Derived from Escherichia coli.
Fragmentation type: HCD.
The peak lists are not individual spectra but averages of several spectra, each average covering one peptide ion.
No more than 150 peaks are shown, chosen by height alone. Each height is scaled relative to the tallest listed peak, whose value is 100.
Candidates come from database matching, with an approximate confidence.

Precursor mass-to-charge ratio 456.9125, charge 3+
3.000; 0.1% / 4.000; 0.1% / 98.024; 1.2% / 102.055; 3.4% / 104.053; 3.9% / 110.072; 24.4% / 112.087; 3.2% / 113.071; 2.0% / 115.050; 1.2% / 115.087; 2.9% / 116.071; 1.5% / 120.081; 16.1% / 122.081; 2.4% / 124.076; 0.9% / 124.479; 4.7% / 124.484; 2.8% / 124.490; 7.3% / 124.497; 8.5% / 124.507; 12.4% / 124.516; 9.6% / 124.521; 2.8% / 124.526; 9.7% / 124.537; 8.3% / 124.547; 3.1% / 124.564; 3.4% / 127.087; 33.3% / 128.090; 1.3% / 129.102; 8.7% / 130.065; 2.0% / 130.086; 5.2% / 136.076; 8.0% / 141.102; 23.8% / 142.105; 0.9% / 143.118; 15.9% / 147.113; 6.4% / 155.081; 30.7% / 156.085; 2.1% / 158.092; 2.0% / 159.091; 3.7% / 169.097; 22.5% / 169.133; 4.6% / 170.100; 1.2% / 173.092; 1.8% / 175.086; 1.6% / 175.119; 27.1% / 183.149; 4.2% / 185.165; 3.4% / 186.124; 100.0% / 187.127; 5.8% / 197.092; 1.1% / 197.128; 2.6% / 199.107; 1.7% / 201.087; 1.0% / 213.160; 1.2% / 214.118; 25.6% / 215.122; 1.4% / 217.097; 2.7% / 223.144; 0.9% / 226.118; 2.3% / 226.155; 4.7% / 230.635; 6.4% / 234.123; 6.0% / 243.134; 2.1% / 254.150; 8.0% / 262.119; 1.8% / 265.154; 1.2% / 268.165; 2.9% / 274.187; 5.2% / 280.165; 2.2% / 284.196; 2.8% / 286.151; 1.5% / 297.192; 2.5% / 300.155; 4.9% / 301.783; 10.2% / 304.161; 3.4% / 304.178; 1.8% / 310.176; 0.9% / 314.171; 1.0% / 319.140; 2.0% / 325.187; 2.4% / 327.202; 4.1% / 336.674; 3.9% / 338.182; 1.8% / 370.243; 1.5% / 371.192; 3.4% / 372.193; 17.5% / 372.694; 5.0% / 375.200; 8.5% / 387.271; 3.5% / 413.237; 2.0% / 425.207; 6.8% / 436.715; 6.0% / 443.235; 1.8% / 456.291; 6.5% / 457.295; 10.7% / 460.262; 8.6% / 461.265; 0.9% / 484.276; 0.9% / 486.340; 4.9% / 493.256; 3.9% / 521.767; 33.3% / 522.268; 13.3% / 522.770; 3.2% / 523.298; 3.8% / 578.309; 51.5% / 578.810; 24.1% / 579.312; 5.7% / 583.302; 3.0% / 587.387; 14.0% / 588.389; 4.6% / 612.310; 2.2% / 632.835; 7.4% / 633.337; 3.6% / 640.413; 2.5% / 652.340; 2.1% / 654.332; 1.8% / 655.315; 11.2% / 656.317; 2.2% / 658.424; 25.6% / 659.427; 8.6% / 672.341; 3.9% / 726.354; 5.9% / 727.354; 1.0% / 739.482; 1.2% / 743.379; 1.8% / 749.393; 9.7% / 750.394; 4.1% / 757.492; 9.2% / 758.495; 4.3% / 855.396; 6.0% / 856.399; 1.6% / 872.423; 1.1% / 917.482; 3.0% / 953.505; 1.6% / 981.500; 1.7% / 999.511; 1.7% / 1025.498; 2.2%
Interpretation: NVLGIEAPDRER
Probability: 99%
Modifications: none
Chemical formula: C57H97N19O20
Monoisotopic mass: 1367.7157 Da
Bonds covered: 9 of 11
Order not fixed by the main ion series: N1-V2, P8-D9
Marked peaks: 102.055 imm E; 112.087 imm R-NH3; 158.092 y1-NH3; 175.119 y1; 186.124 a2; 187.127 a2 isotope; 197.092 b2-NH3; 214.118 b2; 215.122 b2 isotope; 230.635 y3 2+; 284.196 internal-LGI; 286.151 y2-H2O; 300.155 internal-GIE; 304.161 y2; 310.176 b3-NH3; 314.171 internal-IEA; 327.202 b3; 336.674 y5 2+; 371.192 internal-GIEA; 372.193 y6 2+; 372.694 y6 2+ isotope; 413.237 internal-LGIE; 436.715 y7 2+; 443.235 y3-NH3; 460.262 y3; 461.265 y3 isotope; 493.256 y8 2+; 521.767 y9 2+; 522.268 y9 2+ isotope; 522.770 y9 2+ 2nd isotope; 578.309 y10 2+; 578.810 y10 2+ isotope; 579.312 y10 2+ 2nd isotope; 654.332 y5-H2O; 655.315 y5-NH3; 656.317 y5-NH3 isotope; 672.341 y5; 726.354 y6-NH3; 727.354 y6-NH3 isotope; 743.379 y6; 855.396 y7-NH3; 856.399 y7-NH3 isotope; 872.423 y7; 1025.498 y9-NH3